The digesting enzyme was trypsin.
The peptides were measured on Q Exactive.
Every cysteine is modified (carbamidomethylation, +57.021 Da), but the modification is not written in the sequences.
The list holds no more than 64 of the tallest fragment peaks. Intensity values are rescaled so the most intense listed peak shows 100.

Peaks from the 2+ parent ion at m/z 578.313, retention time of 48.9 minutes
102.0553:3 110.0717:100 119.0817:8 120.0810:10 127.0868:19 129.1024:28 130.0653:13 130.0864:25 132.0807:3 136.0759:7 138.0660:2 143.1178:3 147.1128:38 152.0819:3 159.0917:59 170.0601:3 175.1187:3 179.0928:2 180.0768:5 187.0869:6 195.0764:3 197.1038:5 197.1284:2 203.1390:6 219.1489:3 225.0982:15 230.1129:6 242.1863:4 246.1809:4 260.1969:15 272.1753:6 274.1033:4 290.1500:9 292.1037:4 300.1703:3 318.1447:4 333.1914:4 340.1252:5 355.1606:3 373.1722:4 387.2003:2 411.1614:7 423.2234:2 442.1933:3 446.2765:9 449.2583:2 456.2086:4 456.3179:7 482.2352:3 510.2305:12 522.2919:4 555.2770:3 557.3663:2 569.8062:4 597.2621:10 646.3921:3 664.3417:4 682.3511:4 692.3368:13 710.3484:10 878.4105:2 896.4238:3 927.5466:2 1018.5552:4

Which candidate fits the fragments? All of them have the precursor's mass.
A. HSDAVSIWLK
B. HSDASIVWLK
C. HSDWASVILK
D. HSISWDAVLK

Option A. The b and y ions that match come to 12 for A, 9 for B, 6 for C and 5 for D.

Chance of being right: 0.99
What each peak is: Imm-H = 110.0717; y1-18 = 129.1024; y1-17 = 130.0864; y1 = 147.1128; Imm-W = 159.0917; a2 = 197.1038; b2 = 225.0982; y2-18 = 242.1863; y2 = 260.1969; internal-IW-28 = 272.1753; internal-SDA = 274.1033; internal-IW = 300.1703; b3 = 340.1252; internal-SDAV = 373.1722; internal-SIW = 387.2003; b4 = 411.1614; y3 = 446.2765; a5 = 482.2352; b5 = 510.2305; b6 = 597.2621; y5 = 646.3921; a7 = 682.3511; b7-18 = 692.3368; b7 = 710.3484; b8-18 = 878.4105; b8 = 896.4238; y9 = 1018.5552